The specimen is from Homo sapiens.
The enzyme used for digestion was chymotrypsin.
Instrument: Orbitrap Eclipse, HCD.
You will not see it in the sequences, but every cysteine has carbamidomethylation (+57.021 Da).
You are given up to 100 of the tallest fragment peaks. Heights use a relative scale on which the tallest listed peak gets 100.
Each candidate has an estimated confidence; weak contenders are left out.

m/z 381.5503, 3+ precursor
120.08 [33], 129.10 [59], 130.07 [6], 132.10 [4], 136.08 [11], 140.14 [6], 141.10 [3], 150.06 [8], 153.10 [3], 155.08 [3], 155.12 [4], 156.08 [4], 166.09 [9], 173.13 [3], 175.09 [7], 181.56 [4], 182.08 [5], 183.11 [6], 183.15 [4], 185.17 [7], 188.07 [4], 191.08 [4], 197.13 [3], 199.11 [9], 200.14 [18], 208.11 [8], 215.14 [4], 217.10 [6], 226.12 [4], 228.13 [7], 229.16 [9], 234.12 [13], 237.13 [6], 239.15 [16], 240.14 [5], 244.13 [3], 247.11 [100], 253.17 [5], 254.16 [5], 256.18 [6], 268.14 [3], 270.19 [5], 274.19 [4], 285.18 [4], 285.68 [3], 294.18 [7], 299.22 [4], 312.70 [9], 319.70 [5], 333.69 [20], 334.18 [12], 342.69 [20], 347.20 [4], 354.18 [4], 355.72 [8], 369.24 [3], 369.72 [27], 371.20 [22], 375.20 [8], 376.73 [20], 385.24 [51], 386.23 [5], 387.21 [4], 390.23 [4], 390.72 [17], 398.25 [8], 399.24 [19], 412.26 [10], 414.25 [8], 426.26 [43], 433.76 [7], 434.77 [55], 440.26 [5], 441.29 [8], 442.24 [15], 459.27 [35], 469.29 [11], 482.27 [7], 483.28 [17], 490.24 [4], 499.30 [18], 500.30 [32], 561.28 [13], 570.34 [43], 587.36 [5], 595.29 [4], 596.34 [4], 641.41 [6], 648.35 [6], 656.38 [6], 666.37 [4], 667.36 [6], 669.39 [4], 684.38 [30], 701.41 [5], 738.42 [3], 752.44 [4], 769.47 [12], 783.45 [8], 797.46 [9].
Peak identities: 247.11 is y2+, 570.34 is b5+, 459.27 is y4+, 120.08 is b2-NH3++, 684.38 is b6+, 371.20 is b3+, 342.69 is b6++, 333.69 is b6-H2O++, 399.24 is b7++, 390.72 is b7-NH3++, 239.15 is b2-NH3+, 442.24 is b4+, 769.47 is a7+, 334.18 is b6-NH3++, 797.46 is b7+, 150.06 is y1+, 414.25 is a4+, 256.18 is b2+, 656.38 is a6+, 667.36 is b6-NH3+, 440.26 is b8-NH3++, 701.41 is y6+, 666.37 is b6-H2O+, 390.23 is b7-H2O++, 354.18 is b3-NH3+, 285.68 is b5++
Candidate peptides:
1. VRDAKNLVPM	0.99
Modified residues: none | Formula: C49H87N15O14S | Monoisotopic mass: 1141.6278 Da | Error: +1.1 ppm | Explained intensity: 39% | Bond coverage: 8 of 9 | Source protein: Protein kinase C beta type (PRKCB, P05771) | Residues: 177-186 | Organism: Homo sapiens | Observed mass: 1141.629 Da | Specificity: one end was not made by the enzyme | Residues whose order the peaks leave open: V1-R2